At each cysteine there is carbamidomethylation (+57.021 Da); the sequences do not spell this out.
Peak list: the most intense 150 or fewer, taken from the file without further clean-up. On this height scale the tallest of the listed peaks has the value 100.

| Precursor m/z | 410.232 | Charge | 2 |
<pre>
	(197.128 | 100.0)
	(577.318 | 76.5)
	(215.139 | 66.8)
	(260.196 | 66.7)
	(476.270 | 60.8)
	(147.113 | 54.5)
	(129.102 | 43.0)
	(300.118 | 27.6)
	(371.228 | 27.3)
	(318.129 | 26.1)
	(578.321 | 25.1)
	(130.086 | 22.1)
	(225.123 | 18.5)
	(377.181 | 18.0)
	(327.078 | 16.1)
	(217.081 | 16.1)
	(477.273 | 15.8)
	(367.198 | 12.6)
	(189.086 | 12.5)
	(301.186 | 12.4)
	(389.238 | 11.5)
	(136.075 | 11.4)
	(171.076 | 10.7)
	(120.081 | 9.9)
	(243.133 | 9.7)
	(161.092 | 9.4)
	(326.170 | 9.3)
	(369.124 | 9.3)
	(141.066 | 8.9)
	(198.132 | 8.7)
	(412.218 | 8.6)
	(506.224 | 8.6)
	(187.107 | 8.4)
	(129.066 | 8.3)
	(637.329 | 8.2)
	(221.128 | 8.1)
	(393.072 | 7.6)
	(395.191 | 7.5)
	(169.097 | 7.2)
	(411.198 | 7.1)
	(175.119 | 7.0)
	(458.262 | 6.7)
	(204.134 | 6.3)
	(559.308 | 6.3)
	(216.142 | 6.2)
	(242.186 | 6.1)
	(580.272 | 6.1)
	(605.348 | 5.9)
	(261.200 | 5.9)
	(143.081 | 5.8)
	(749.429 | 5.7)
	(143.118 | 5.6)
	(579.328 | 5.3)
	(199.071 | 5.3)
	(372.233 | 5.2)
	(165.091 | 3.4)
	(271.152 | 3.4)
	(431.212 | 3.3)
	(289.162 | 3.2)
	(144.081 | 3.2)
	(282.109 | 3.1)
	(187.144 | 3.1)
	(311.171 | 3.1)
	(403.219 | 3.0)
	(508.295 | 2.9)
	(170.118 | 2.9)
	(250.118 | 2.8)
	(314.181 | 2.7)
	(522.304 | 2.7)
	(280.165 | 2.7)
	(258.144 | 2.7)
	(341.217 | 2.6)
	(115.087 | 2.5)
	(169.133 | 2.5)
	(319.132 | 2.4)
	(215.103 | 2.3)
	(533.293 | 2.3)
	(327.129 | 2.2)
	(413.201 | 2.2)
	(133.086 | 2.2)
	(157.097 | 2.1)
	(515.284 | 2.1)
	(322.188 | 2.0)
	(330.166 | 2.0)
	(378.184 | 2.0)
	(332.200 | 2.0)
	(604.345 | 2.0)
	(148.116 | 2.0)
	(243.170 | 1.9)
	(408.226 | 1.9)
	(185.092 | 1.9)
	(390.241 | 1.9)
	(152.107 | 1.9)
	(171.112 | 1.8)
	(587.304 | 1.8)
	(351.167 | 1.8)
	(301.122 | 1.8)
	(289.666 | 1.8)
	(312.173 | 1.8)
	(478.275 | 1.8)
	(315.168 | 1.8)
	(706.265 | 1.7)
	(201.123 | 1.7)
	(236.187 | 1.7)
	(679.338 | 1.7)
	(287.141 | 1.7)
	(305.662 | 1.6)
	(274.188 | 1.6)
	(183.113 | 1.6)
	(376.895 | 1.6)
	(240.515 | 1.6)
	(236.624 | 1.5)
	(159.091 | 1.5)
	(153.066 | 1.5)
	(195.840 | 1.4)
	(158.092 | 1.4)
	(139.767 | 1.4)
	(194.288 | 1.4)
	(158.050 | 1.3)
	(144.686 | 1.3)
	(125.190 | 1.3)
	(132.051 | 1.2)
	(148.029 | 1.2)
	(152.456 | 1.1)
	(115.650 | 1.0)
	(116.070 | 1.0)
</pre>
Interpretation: VPFSELK (confidence 0.85) / none of these (confidence 0.15)
Elemental formula: C39H62N8O11
Share of listed intensity explained: 40%
Residues whose order the peaks leave open: V1-P2
Peak assignments: 120.08: imm F, 129.10: y1-H2O, 130.09: y1-NH3, 147.11: y1, 148.12: y1 M+1, 169.13: a2, 197.13: b2, 198.13: b2 M+1, 242.19: y2-H2O, 243.17: y2-NH3, 260.20: y2, 261.20: y2 M+1, 330.17: internal SEL, 371.23: y3-H2O, 372.23: y3-H2O M+1, 389.24: y3, 390.24: y3 M+1, 458.26: y4-H2O, 476.27: y4, 477.27: y4 M+1, 478.28: y4 M+2

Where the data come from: Sample source (organism): Homo sapiens. The sample: material: bronchoalveolar lavage fluid; extract: large extracellular vesicles; clinical group: lung cancer. The sample was digested using trypsin. Spectra were acquired on Orbitrap Fusion Lumos.